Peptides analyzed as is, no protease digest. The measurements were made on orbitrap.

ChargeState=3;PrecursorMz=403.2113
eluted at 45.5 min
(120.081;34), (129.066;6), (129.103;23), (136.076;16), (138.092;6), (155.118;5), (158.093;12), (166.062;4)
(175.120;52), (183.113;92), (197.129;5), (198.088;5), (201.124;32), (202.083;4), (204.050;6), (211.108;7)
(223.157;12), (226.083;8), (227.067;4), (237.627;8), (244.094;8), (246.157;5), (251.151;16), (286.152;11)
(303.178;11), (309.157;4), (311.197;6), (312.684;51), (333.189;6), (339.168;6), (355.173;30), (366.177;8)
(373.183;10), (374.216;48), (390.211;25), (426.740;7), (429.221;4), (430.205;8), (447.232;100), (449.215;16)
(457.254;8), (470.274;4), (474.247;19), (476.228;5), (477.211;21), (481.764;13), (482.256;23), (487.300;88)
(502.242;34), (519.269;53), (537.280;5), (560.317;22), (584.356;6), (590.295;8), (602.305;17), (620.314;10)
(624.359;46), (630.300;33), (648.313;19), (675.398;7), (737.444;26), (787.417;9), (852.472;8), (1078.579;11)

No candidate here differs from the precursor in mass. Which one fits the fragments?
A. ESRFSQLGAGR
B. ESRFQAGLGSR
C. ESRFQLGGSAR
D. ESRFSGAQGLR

Option: C; peptide: ESRFQLGGSAR.

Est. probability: 0.99
Ion assignments: y1 (175.120), y2 (246.157), y3 (333.189), y4 (390.211), y5 (447.232), y6 (560.317), y10 (1078.579), b3 (373.183), b5 (648.313), y1-NH3 (158.093), y5-H2O (429.221), y5-NH3 (430.205), b3-H2O (355.173), b4-H2O (502.242), b5-H2O (630.300), a5 (620.314), internal GGS (202.083), internal SRFQ (519.269), imm(F) (120.081)